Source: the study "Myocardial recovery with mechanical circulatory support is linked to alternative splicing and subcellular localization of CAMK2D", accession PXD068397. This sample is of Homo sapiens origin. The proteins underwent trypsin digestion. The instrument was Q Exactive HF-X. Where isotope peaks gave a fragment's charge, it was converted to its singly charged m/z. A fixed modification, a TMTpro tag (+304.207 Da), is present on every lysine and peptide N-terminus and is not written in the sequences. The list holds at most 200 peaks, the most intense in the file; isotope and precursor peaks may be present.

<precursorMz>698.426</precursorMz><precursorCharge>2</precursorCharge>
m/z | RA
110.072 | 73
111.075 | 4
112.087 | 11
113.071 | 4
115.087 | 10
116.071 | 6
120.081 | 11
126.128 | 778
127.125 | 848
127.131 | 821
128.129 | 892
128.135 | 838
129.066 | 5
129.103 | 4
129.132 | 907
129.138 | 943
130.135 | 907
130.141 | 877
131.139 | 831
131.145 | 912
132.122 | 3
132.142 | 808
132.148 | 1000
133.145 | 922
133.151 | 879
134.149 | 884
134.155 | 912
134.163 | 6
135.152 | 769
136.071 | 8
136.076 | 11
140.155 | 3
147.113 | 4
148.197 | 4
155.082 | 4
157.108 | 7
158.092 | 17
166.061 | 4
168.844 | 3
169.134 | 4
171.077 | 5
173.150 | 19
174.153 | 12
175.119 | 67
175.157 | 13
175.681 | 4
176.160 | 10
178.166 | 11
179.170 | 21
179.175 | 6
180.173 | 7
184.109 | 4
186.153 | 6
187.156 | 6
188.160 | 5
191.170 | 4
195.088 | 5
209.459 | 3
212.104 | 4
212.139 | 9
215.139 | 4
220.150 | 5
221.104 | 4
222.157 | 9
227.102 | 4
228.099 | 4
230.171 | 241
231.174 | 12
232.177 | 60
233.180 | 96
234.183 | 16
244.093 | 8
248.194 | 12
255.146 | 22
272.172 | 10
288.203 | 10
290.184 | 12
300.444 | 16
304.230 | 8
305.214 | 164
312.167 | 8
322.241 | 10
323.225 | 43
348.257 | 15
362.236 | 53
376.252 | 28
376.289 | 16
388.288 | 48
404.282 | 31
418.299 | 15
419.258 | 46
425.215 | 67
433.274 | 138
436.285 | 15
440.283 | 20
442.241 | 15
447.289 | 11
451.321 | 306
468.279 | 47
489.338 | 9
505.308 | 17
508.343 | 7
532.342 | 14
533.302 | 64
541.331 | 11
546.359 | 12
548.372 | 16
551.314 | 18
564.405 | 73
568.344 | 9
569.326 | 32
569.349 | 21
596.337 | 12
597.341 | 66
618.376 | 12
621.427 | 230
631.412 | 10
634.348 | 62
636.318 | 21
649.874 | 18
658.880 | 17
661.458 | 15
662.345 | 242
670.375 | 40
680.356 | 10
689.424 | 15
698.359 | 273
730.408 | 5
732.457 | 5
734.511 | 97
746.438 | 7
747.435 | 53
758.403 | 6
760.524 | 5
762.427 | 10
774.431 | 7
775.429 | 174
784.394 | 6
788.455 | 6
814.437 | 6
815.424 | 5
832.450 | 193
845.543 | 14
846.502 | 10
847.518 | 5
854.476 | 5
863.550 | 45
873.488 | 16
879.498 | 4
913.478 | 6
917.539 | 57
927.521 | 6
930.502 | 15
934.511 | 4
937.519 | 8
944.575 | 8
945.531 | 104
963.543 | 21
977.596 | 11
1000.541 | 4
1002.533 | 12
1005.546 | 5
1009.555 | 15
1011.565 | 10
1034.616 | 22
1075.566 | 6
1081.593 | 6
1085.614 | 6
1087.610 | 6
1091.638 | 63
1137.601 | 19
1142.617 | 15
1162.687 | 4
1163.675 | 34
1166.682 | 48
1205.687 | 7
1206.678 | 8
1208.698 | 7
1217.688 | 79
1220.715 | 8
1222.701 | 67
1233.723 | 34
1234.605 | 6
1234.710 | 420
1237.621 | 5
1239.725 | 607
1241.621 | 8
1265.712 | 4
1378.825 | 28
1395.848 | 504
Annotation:
- 126.128: reporter
- 127.125: reporter
- 127.131: reporter
- 128.129: reporter
- 128.135: reporter
- 129.132: reporter
- 129.138: reporter
- 130.135: reporter
- 130.141: reporter
- 131.139: reporter
- 131.145: reporter
- 132.142: reporter
- 132.148: reporter
- 133.145: reporter
- 133.151: reporter
- 134.149: reporter
- 134.155: reporter
- 135.152: reporter
- 305.214: intact tag
- 362.236: b1+
- 419.258: b2+
- 451.321: y1+
- 505.308: a3+
- 533.302: b3+
- 564.405: y2+
- 621.427: y3+
- 634.348: a4+
- 662.345: b4+
- 689.424: parent-H2O++
- 734.511: y4+
- 747.435: a5+
- 758.403: b5-NH3+
- 775.429: b5+
- 814.437: b6-H2O+
- 815.424: b6-NH3+
- 832.450: b6+
- 845.543: y5-H2O+
- 863.550: y5+
- 917.539: a7+
- 927.521: b7-H2O+
- 945.531: b7+
- 977.596: y6+
- 1034.616: y7+
- 1395.848: parent+
Proposed sequence: GGNELGLK
ID confidence: almost certain
Next best: none close
Calculated monoisotopic mass: 1394.8379 Da
Share of listed intensity explained: 83%
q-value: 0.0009
Source protein: Leucine carboxyl methyltransferase 1 (LCMT1, Q9UIC8)
Neutral mass: 1394.837 Da